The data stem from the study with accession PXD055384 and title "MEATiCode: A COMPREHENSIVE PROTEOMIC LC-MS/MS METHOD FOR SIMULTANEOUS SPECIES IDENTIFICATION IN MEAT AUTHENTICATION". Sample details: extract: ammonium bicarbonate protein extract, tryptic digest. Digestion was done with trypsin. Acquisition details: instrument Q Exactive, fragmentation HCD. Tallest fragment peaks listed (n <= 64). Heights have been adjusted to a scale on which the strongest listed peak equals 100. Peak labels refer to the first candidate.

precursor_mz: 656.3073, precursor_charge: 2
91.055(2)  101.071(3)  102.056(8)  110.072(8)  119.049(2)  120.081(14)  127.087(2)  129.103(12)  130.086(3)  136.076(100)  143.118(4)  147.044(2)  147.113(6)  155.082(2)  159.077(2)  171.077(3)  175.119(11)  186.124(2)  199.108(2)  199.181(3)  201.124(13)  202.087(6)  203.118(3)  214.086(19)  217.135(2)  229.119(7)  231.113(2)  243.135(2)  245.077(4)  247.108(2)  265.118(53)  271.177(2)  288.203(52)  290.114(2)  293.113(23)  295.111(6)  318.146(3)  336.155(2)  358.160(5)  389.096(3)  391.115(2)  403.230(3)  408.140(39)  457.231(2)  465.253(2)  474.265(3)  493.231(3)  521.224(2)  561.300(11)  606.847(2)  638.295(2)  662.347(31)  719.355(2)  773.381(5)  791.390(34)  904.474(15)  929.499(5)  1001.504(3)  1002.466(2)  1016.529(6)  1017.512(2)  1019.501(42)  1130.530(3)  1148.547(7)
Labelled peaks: 136.08 -> immonium Y | 265.12 -> a2+ | 288.20 -> y2+ | 1019.50 -> y9+ | 408.14 -> b3+ | 791.39 -> y7+ | 662.35 -> y6+ | 293.11 -> b2+ | 904.47 -> y8+ | 201.12 -> int DL-CO | 175.12 -> y1+ | 561.30 -> y5+ | 102.06 -> immonium E | 1148.55 -> y10+ | 229.12 -> int DL | 773.38 -> y7-H2O+ | 358.16 -> int EDL | 245.08 -> int ED | 403.23 -> y3+ | 474.27 -> y4+ | 1130.53 -> y10-H2O+ | 493.23 -> a4+ | 243.14 -> int LE | 159.08 -> int SA | 271.18 -> y2-NH3+ | 521.22 -> b4+ | 1002.47 -> y9-NH3+
Interpretation: YEDLETSADLR
Confidence: 0.99
Modifications: none
Elemental formula: C55H86N14O23
Theoretical neutral mass: 1310.5990 Da
Share of listed intensity explained: 77%
Observed mass: 1310.600 Da
Residues the ladder does not order: none